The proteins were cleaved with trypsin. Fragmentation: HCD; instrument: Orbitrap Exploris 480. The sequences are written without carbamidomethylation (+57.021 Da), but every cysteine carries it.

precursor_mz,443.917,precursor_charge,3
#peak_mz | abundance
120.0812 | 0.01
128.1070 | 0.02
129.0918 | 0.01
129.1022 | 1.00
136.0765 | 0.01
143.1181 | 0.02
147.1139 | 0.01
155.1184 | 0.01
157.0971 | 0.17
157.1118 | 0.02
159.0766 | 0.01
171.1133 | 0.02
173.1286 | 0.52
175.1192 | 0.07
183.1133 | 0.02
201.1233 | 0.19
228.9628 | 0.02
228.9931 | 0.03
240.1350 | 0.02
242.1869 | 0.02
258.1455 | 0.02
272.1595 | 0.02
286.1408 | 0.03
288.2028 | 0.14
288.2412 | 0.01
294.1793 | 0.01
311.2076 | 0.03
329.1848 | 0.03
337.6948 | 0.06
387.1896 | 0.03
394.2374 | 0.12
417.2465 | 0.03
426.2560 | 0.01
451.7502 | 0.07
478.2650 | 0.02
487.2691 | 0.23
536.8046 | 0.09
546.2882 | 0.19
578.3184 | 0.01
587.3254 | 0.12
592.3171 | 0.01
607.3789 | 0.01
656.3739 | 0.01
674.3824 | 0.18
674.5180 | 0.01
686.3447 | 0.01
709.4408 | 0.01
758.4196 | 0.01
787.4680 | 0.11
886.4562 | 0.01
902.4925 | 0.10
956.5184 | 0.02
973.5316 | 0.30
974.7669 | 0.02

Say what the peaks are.
y1 175.12 | y2 288.20 | y3 417.25 | y4 546.29 | y5 674.38 | y5^2+ 337.69 | y6 787.47 | y6^2+ 394.24 | y7 902.49 | y7^2+ 451.75 | y8 973.53 | y8^2+ 487.27 | y9^2+ 536.80 | y10^2+ 587.33 | b2 157.10 | b3 258.15 | b11^2+ 578.32 | y5-NH3^2+ 329.18 | y8-H2O^2+ 478.27 | b3-H2O 240.14 | a2 129.10 | internal VA-CO 143.12 | internal VA 171.11 | internal VT-CO 173.13 | internal VT-H2O 183.11 | internal VT 201.12 | internal LK 242.19 | internal TVA 272.16 | internal VAD 286.14 | internal KEE 387.19

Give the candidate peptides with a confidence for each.
1) GVTVADLKEEIR (firm)

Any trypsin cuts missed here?
Missed sites: 1, after K8.

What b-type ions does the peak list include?
b2, b3 and b11.

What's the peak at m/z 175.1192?
Assignment for m/z 175.1192: y1, i.e. the last residue (R), charge 1+.

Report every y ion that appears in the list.
y1, y2, y3, y4, y5, y6, y7, y8, y9 and y10.